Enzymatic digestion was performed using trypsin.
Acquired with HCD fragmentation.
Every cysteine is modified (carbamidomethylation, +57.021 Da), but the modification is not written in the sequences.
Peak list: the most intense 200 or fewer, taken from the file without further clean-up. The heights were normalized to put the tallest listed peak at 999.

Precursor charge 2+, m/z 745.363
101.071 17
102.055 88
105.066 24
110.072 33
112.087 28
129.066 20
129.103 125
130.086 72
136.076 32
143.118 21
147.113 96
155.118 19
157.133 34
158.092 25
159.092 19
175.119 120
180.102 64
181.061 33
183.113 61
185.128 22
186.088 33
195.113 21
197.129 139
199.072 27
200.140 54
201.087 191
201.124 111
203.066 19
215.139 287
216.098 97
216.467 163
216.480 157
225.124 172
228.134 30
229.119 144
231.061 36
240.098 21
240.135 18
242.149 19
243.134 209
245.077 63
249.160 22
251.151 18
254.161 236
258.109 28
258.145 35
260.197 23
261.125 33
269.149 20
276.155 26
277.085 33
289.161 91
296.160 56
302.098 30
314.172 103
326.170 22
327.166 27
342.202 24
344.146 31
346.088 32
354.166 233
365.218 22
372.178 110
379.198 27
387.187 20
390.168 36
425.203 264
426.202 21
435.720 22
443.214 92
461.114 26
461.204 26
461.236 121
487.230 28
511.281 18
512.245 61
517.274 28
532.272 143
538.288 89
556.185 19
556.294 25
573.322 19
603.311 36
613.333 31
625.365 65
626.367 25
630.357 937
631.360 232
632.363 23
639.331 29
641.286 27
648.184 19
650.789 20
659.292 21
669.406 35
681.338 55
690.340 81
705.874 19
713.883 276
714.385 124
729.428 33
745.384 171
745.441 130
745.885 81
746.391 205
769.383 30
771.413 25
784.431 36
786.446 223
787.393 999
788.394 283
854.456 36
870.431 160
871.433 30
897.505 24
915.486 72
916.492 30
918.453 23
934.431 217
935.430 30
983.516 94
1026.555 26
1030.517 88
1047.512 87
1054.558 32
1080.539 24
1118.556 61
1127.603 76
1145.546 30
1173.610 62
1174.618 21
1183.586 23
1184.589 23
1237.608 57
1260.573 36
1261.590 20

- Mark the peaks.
  147.11: y(1)
276.16: y(2)
461.24: y(4)
532.27: y(5)
603.31: y(6)
690.34: y(7)
787.39: y(8)
934.43: y(9)
1047.51: y(10)
1118.56: y(11)
243.13: b(2)
372.18: b(3)
443.21: b(4)
556.29: b(5)
129.10: y(1)-H2O
130.09: y(1)-NH3
258.15: y(2)-H2O
387.19: y(3)-NH3
769.38: y(8)-H2O
870.43: y(9)-CH4SO
983.52: y(10)-CH4SO
1054.56: y(11)-CH4SO
225.12: b(2)-H2O
354.17: b(3)-H2O
425.20: b(4)-H2O
538.29: b(5)-H2O
639.33: b(6)-CH4SO
102.06: a(1)
215.14: a(2)
296.16: internal-LEA-H2O
314.17: internal-LEA
327.17: internal-PSAA
461.20: internal-EALM[Oxidation]
512.25: internal-PSAAGQ
101.07: immonium Q
788.39: y(8) isotope
871.43: y(9)-CH4SO isotope
935.43: y(9) isotope

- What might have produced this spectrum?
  {"ELEALM[Oxidation]PSAAGQEK": "high, 99%"}
Apparently also in the isolation window: LDDDDEGVPSSALR (2+, m/z 744.84): y(1) 175.12, b(2) 229.12, b(3) 344.15, y(6) 630.36, y(7) 729.43, y(8) 786.45, y(9) 915.49, y(10) 1030.52, y(11) 1145.55, y(12) 1260.57